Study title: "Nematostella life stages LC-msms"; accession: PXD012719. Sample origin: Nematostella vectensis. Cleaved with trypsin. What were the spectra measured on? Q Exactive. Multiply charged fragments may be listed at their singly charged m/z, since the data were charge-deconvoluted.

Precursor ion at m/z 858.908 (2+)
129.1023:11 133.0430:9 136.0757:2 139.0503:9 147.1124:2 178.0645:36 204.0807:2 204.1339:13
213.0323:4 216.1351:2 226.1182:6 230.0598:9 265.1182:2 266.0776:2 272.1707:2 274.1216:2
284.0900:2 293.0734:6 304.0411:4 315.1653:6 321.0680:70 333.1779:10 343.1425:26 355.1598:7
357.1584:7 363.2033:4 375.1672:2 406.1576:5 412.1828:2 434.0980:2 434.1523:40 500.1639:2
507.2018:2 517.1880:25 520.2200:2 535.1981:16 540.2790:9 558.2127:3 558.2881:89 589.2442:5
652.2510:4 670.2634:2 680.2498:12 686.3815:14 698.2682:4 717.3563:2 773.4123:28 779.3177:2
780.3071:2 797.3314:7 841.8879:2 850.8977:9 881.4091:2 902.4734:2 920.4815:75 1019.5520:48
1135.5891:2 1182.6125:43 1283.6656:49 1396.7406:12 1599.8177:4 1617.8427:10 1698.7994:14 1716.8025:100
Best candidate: C[Carbamidomethyl]C[Carbamidomethyl]LTYVFSKPQEGK
P(correct): 99%
Modified residues: carbamidomethylation on C1 and carbamidomethylation on C2 | Formula: C75H117N19O23S2 | Theoretical neutral mass: 1715.8011 Da | Intensity explained: 83% | From protein: Ubiquitin-ribosomal protein eS31 fusion protein (NEMVEDRAFT_v1g159364, A7RJ25) | Location: 144-157 | Species: Nematostella vectensis | Observed mass: 1715.801 Da | Residues whose order the peaks leave open: P10-Q11
Interpreted peaks: 129.1023 [y1-18], 133.0430 [a1], 136.0757 [immonium Y], 147.1124 [y1], 204.1339 [y2], 216.1351 [internal-SK], 226.1182 [internal-PQ], 265.1182 [internal-TY], 274.1216 [internal-C[Carbamidomethyl]L], 293.0734 [a2], 315.1653 [y3-18], 321.0680 [b2], 333.1779 [y3], 355.1598 [internal-PQE], 357.1584 [internal-C[Carbamidomethyl]LT-18], 363.2033 [internal-FSK], 375.1672 [internal-C[Carbamidomethyl]LT], 406.1576 [a3], 412.1828 [internal-PQEG], 434.1523 [b3], 507.2018 [a4], 517.1880 [b4-18], 535.1981 [b4], 540.2790 [y5-18], 558.2881 [y5], 670.2634 [a5], 680.2498 [b5-18], 686.3815 [y6], 698.2682 [b5], 773.4123 [y7], 779.3177 [b6-18], 797.3314 [b6], 902.4734 [y8-18], 920.4815 [y8], 1019.5520 [y9], 1182.6125 [y10], 1283.6656 [y11], 1396.7406 [y12], 1716.8025 [precursor]